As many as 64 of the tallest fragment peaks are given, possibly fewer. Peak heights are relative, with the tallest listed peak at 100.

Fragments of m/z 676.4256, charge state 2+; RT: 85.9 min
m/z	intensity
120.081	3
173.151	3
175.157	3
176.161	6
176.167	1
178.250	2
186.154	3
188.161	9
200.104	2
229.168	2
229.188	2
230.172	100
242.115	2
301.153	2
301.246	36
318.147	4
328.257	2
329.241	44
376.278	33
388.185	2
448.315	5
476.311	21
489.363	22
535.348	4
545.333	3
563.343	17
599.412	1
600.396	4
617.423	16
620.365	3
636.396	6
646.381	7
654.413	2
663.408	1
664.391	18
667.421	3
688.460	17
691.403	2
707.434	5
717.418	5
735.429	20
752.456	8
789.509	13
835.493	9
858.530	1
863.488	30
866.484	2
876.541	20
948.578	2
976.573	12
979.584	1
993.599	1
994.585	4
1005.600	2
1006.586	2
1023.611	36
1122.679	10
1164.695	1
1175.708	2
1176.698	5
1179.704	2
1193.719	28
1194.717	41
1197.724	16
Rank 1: [+229.1629]-VFSTAQLK[+229.1629]
Posterior probability: 0.99
Mods: a TMT 6/10/11-plex tag on the N-terminus and a TMT 6/10/11-plex tag on K8 | Formula: C57[13C]8H108N12[15N]2O16 | Error: +6.6 ppm | Matched intensity: 76% | Cleavages seen: 7 of 7 | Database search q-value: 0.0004 | Taxon: Desulfitobacterium hafniense
Fragment assignments: 120.081: immonium F, 200.104: int AQ, 230.172: tag ion, 301.153: int TAQ, 301.246: a1, 329.241: b1, 376.278: y1, 388.185: int STAQ, 448.315: a2, 476.311: b2, 489.363: y2, 535.348: a3, 545.333: b3-H2O, 563.343: b3, 599.412: y3-H2O, 600.396: y3-NH3, 617.423: y3, 636.396: a4, 646.381: b4-H2O, 664.391: b4, 667.421: precursor-H2O^2, 688.460: y4, 707.434: a5, 717.418: b5-H2O, 735.429: b5, 789.509: y5, 835.493: a6, 858.530: y6-H2O, 863.488: b6, 876.541: y6, 948.578: a7, 976.573: b7, 1005.600: y7-H2O, 1006.586: y7-NH3, 1023.611: y7

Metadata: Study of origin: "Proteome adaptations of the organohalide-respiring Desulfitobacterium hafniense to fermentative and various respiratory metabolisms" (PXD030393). The sample was prepared from Desulfitobacterium hafniense DCB-2. Recorded for this sample: strain: DCB-2; material: cells; extract: OFF-Gel peptide fraction; fraction: 12. Protease used: trypsin. For these measurements the instrument was Orbitrap Fusion Lumos and fragmentation was done by HCD.